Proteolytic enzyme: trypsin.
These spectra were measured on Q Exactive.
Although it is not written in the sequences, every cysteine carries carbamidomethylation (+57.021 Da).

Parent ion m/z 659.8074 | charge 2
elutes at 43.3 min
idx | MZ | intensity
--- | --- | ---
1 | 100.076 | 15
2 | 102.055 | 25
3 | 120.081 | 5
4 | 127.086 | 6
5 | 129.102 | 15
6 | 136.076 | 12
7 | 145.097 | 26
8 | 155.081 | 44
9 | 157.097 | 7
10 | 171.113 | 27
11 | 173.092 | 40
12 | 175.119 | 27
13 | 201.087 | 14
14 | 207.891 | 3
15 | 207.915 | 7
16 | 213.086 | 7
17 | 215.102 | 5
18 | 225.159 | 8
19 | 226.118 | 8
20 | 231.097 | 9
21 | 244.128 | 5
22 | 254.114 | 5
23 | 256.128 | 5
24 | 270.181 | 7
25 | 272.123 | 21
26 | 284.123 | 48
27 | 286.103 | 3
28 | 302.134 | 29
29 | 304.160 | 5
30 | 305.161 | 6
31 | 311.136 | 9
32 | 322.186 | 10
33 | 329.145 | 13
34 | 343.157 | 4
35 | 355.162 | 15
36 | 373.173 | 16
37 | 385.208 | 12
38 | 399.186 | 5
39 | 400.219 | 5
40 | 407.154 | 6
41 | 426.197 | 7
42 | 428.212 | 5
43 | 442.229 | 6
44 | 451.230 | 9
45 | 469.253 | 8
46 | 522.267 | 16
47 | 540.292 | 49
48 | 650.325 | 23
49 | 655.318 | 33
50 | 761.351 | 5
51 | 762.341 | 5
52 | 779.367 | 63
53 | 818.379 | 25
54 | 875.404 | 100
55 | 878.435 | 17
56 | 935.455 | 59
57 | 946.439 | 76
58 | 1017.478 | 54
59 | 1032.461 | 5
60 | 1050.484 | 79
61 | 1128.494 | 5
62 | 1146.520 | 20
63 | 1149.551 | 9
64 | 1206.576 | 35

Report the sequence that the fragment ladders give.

The precursor sits at m/z 659.8074 with charge 2+, so the neutral mass is 1317.600 Da.

y ladder as read from the C-terminus, with water plus a proton (19.018) as the base:
y1 175.119: +156.101 = R
y2 322.186: +147.067 = F
y3 469.253: +147.067 = F
y4 540.292: +71.039 = A
y5 655.318: +115.026 = D
y6 818.379: +163.061 = Y
y7 875.404: +57.025 = G
y8 946.439: +71.035 = A
y9 1017.478: +71.039 = A
y10 1146.520: +129.042 = E
Spacing between the final y ion and MH+: 172.09 = a gap that could be A + T

b ladder, starting at 1.007 for a proton, read from the N-terminus:
b2 173.092: +172.085 = a gap that could be A + T
b3 302.134: +129.042 = E
b4 373.173: +71.039 = A

Together the steps give {172.085}EAAGYDAFFR, with each open stretch written as its mass.

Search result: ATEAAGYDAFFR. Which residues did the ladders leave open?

172.085 Da is AT, whose residues add up to 172.085.
Whole peptide: calculated 1317.599 Da, measured 1317.600.

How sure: 0.99
Fragment assignments:
imm. E	102.055
imm. F	120.081
imm. Y	136.076
a2	145.097
b2-H2O	155.081
b2	173.092
y1	175.119
internal-EA	201.087
internal-TE-H2O	213.086
internal-TE	231.097
internal-EAA-H2O	254.114
internal-EAA	272.123
b3-H2O	284.123
b3	302.134
y2-NH3	305.161
y2	322.186
internal-EAAG	329.145
b4-H2O	355.162
b4	373.173
internal-AGYD	407.154
b5-H2O	426.197
y3	469.253
y4	540.292
y5	655.318
y6	818.379
y7	875.404
y8	946.439
y9	1017.478
y10	1146.520
Looks chimeric with: IGVDGVEQAFER, charge 2, m/z 660.33; its peaks: b2 171.113, b3 270.181, y2 304.160, b4 385.208, b5 442.229, y3 451.230, y4 522.267, y5 650.325, y6 779.367, y7 878.435, y8 935.455, y9 1050.484, y10 1149.551, y11 1206.576